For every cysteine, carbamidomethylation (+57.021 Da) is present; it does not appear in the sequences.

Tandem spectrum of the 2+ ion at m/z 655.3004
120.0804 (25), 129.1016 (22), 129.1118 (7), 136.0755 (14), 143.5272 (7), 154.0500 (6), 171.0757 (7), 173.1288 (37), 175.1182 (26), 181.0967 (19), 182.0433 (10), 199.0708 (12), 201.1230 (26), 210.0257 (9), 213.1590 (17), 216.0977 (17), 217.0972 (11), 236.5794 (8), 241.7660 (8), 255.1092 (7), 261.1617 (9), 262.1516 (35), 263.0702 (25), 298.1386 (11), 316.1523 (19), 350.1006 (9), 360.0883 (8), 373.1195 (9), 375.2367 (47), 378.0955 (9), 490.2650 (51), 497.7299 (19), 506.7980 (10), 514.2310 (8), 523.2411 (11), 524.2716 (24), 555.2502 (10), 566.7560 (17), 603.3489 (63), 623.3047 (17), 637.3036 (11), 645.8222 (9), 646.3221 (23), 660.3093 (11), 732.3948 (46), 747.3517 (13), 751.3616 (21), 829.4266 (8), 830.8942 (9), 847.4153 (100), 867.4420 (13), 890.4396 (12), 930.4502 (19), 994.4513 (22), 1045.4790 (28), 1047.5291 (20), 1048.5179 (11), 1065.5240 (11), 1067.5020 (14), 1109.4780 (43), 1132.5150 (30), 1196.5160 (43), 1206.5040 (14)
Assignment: LSDM(+15.99)DELDLSR (prob. 0.99)
Modifications: oxidation on M4
Molecular formula: C52H88N14O23S
Monoisotopic mass: 1308.5867 Da
Intensity explained: 59%
Cleavages seen: 10 of 10
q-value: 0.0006
Protein: Leucine-rich repeat-containing protein 18 (LRRC18, Q8N456)
Position in protein: 49-59
Taxon: Homo sapiens
Observed mass: 1308.586 Da
Order not fixed by the main ion series: none
Ion assignments: {"a2": 173.1288, "y1": 175.1182, "b2": 201.1230, "y2": 262.1516, "int. DM(+15.99)": 263.0702, "b3-H2O": 298.1386, "b3": 316.1523, "int. SDM(+15.99)": 350.1006, "y3": 375.2367, "int. DM(+15.99)D": 378.0955, "y4": 490.2650, "y8^2+": 497.7299, "y9^2+": 555.2502, "y5": 603.3489, "precursor-CH4SO^2+": 623.3047, "y6": 732.3948, "y7": 847.4153, "y8-CH4SO": 930.4502, "y8": 994.4513, "y9-CH4SO": 1045.4790, "y9": 1109.4780, "y10-CH4SO": 1132.5150, "y10": 1196.5160}

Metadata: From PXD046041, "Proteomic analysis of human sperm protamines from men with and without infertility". The sample material stems from Homo sapiens. Sample details: material: sperm; extract: acid-extracted protamines, gel bands of protamine 1 and 2. Protease: trypsin. The peptides were measured on Orbitrap Fusion Lumos.